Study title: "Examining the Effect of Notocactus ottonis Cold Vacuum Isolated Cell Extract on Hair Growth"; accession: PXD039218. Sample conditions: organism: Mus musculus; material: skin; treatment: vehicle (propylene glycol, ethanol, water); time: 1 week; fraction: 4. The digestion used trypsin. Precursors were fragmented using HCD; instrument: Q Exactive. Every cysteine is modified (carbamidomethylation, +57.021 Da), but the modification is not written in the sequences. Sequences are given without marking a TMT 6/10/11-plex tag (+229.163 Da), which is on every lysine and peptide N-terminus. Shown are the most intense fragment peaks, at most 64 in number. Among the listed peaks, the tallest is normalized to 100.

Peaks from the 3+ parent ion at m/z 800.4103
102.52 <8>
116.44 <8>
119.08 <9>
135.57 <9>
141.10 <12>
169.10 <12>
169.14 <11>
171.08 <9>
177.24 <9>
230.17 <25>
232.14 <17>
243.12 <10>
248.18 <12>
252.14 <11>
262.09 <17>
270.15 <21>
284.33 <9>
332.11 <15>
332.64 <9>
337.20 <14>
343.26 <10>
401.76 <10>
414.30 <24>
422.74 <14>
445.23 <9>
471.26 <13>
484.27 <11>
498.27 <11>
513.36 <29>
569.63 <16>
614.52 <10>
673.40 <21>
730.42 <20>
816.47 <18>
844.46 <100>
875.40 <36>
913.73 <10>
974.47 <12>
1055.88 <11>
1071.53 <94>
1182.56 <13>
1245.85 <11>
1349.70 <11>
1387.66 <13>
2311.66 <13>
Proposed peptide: LAVCGNPATSQPVTSSNHSSR - almost certain, 99%
Mods: only the fixed ones
Elemental formula: C95[13C]4H164N31[15N]O35S
Calculated mass: 2398.1862 Da
Precursor mass error: +9.5 ppm
Intensity explained: 62%
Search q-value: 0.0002
Source protein: E3 ubiquitin-protein ligase NEDD4 (Nedd4, P46935)
Position in protein: 362-382
Neutral mass: 2398.209 Da
Ions assigned: y8 at 875.40; y9 at 974.47; y10 at 1071.53; y13 at 1387.66; b1 at 343.26; b2 at 414.30; b3 at 513.36; b4 at 673.40; b5 at 730.42; b6 at 844.46; y11-NH3 at 1182.56; a6 at 816.47; int PA-CO at 141.10; int PA at 169.10; int PAT-H2O at 252.14; int PAT at 270.15; int CGN at 332.11; cleaved tag at 230.17